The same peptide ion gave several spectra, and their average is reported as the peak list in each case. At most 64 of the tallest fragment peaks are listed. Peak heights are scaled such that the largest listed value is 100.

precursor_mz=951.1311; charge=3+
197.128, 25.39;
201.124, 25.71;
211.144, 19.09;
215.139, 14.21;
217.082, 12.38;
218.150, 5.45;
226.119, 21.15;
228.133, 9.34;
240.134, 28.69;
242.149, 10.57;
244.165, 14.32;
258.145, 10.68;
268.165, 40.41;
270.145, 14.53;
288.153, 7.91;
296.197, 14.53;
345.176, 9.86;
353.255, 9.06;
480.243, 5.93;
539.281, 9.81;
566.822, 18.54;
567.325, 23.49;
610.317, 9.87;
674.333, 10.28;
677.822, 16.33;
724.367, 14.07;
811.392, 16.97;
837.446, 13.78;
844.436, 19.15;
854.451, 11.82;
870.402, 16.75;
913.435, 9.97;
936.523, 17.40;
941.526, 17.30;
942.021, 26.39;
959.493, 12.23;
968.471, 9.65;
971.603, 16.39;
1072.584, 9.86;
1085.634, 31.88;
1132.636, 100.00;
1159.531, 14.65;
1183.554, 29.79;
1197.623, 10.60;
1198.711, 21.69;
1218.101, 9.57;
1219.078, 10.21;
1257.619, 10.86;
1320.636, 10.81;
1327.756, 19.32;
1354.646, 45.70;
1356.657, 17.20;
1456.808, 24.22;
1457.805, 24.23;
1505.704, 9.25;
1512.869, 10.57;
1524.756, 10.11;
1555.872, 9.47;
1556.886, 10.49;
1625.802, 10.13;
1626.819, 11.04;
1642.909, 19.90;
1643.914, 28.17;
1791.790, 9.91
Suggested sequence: SLSEPGALEAAAETGLPVCLMHMQGNPK
Probability correct: 90%
Not ruled out: none found
Elemental formula: C121H199N33O40S3
Explained intensity: 19%
Source protein: Dihydropteroate synthase (folP, P0AC13)
Location: 119-146
Organism: Escherichia coli
Fragment assignments: y12 1354.65 | b2 201.12 | y7 811.39 | y12++ 677.82 | b3-H2O 270.15 | y2 244.17 | y15 iso1 1626.82 | y6 674.33 | b24++ 1219.08 | y15 1625.80 | y14 1524.76 | y17++ 913.44 | y24++ 1218.10 | b3 288.15

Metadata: Organism(s): Escherichia coli. Fragmentation used: HCD.